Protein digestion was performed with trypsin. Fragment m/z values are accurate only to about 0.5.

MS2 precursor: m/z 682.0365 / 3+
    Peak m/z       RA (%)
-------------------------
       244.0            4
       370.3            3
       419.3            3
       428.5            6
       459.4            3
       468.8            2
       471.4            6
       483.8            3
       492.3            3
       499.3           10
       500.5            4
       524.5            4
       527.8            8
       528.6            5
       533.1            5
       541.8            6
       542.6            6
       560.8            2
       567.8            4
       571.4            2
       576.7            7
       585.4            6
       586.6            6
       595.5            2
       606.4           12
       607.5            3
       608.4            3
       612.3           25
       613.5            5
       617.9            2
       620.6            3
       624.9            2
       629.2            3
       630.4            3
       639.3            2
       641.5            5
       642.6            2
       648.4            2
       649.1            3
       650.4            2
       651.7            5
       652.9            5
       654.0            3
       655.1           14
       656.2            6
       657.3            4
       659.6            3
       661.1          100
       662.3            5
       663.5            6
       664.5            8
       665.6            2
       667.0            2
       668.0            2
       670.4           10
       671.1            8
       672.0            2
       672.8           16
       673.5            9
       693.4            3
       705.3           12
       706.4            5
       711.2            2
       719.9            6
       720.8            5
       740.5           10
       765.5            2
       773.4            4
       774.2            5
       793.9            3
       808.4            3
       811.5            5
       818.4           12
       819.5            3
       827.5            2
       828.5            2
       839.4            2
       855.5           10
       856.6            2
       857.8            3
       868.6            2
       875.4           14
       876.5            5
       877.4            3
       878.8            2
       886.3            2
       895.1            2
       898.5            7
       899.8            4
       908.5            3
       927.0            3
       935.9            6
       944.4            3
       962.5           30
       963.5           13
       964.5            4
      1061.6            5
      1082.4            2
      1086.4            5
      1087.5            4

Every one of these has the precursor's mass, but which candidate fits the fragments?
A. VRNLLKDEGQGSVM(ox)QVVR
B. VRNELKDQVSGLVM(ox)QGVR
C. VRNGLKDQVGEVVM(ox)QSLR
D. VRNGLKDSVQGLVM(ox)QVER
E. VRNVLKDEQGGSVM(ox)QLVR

B fits best. Totals of matched b and y ions: 9 for A, 27 for B, 8 for C, 4 for D and 11 for E.

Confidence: confident
Peak annotations: b12-H2O 2+ at 661.1; y9 at 962.5; b5 at 612.3; y8 at 875.4; y9 M+1 at 963.5; y5 at 606.4; y7 at 818.4; y6 at 705.3; b12 2+ at 670.4; b7 at 855.5; b6 at 740.5; b4 at 499.3; y6 M+1 at 706.4; y10 at 1061.6; y8 M+1 at 876.5; b5 M+1 at 613.5; y7 M+1 at 819.5; y5 M+1 at 607.5; b7 M+1 at 856.6